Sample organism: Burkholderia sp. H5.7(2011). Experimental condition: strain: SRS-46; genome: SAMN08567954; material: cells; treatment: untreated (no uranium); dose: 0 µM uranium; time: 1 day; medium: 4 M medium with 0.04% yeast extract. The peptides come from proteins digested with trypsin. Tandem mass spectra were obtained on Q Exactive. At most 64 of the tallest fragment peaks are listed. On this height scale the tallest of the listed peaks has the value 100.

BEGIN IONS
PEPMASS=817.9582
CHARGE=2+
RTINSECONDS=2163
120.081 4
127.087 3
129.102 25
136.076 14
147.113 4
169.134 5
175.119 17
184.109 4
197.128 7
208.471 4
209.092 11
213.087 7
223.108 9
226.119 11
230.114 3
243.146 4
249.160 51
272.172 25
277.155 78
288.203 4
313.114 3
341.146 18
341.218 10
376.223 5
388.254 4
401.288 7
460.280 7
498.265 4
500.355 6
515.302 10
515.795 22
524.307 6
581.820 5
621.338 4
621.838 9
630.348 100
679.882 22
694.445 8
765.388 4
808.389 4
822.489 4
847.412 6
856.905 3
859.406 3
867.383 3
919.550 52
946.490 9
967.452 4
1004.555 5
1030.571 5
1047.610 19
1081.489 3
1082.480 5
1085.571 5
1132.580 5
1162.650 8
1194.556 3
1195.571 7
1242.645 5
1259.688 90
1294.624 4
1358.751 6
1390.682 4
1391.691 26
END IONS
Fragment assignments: 136.076 = Imm-Y, 169.134 = internal VP-CO, 175.119 = y1, 197.128 = internal VP, 213.087 = internal PD, 226.119 = internal QP, 249.160 = a2, 277.155 = b2, 288.203 = y2, 341.146 = internal PDQ, 376.223 = b3, 401.288 = y3, 460.280 = y7(2+), 500.355 = y4, 515.795 = y8-NH3(2+), 524.307 = y8(2+), 581.820 = y9(2+), 621.338 = y10-H2O(2+), 621.838 = y10-NH3(2+), 630.348 = y10(2+), 679.882 = y11(2+), 822.489 = y6, 919.550 = y7, 1047.610 = y8, 1259.688 = y10, 1358.751 = y11
Interpretation: LYVPDQPQH(cam)VILR, probability 75% / another sequence or form, probability 25%